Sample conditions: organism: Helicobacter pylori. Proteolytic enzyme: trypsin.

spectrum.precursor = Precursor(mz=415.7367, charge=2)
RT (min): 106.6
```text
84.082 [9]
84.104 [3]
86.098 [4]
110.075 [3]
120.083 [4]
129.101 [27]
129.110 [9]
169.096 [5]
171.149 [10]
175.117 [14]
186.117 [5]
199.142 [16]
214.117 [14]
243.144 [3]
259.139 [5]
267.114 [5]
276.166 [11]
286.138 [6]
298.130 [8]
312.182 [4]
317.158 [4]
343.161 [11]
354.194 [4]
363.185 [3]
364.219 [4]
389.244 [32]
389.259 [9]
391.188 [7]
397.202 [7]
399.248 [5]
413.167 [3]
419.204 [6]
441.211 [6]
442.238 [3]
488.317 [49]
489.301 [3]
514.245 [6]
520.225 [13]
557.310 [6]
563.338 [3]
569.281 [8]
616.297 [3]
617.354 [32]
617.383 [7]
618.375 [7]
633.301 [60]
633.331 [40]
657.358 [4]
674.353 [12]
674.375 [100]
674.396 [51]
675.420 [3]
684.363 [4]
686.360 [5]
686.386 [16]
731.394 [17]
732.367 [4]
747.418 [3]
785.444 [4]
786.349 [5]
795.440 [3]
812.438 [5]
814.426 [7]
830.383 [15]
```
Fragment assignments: y1 +R at 175.117; y2 +T at 276.166; y3 +I at 389.244; y4 +V at 488.317; y5 +E at 617.354; y6 +G at 674.375; b2 +[+57.0215]-VG at 214.117; b3 +E at 343.161; b4 +V at 442.238; y2-NH3 at 259.139; y6-NH3 at 657.358; a1 at 129.101; int GEV at 286.138; imm. L/I at 86.098
Candidate peptides:
1) [+57.0215]-VGEVITR, 0.70
Neutral mass: 829.459 Da